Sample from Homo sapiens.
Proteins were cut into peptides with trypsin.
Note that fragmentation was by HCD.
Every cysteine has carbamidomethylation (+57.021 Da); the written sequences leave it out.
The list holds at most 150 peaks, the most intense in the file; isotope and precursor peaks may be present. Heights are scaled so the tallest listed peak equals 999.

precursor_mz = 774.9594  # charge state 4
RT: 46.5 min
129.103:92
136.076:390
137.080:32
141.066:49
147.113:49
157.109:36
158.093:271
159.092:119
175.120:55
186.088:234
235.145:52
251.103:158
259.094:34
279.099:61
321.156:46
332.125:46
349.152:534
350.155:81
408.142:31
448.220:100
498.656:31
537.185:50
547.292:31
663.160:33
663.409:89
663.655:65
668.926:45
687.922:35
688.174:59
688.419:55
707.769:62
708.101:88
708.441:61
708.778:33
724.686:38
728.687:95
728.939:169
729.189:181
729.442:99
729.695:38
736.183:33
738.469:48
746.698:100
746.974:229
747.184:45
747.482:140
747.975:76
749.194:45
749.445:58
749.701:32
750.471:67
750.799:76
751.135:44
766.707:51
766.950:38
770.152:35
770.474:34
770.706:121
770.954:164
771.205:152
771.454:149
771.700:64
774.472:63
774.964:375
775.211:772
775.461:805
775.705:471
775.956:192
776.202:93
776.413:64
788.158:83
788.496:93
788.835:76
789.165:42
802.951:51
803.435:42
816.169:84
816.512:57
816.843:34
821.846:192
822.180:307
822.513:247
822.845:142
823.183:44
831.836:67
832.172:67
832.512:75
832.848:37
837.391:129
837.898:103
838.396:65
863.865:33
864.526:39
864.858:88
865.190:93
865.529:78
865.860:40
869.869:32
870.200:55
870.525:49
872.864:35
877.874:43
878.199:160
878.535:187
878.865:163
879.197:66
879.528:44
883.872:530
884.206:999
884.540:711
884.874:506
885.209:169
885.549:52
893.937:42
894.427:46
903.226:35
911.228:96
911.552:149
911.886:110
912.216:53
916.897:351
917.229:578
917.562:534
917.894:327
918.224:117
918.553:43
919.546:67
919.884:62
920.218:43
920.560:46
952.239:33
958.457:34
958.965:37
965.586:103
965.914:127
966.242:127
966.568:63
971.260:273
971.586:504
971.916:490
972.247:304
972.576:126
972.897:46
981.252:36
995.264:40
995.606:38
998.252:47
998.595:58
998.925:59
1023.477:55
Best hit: NAYVWTLKGRTWKPTLVILRINRAAR
Estimated probability: 0.90
Not ruled out: none
Mods: none
Formula: C143H234N44O33
Calculated monoisotopic mass: 3095.7985 Da
Explained intensity: 62%
Protein match: Actin-related protein 2/3 complex subunit 1B (ARPC1B, O15143)
Species: Homo sapiens
Order not shown by the fragments: N1-A2, G9-K13, P14-A25
Assigned peaks: 175.12 is y1, 746.97 is y13^2, 707.77 is y18^3, 750.47 is y19^3, 788.16 is y20^3, 821.85 is y21^3, 883.87 is y22^3, 916.90 is y23^3, 687.92 is y23^4, 971.26 is y24^3, 728.69 is y24^4, 186.09 is b2, 349.15 is b3, 448.22 is b4, 157.11 is y1-H2O, 738.47 is y13-NH3^2, 332.13 is b3-NH3, 158.09 is a2, 321.16 is a3, 770.71 is p-NH3^4, 774.96 is p^4, 136.08 is imm(Y), 159.09 is imm(W), 137.08 is imm(Y) M+1, 350.16 is b3 M+1, 688.17 is y23^4 M+1, 708.10 is y18^3 M+1, 708.44 is y18^3 M+2, 708.78 is y18^3 M+3, 728.94 is y24^4 M+1, 729.19 is y24^4 M+2, 729.44 is y24^4 M+3, 747.48 is y13^2 M+1, 750.80 is y19^3 M+1, 751.14 is y19^3 M+2, 770.95 is p-NH3^4 M+1, 771.21 is p-NH3^4 M+2, 771.45 is p-NH3^4 M+3, 775.21 is p^4 M+1, 775.46 is p^4 M+2, 775.71 is p^4 M+3, 788.50 is y20^3 M+1, 788.84 is y20^3 M+2, 789.17 is y20^3 M+3, 822.18 is y21^3 M+1, 822.51 is y21^3 M+2, 822.85 is y21^3 M+3, 884.21 is y22^3 M+1, 884.54 is y22^3 M+2, 884.87 is y22^3 M+3, 917.23 is y23^3 M+1, 917.56 is y23^3 M+2, 917.89 is y23^3 M+3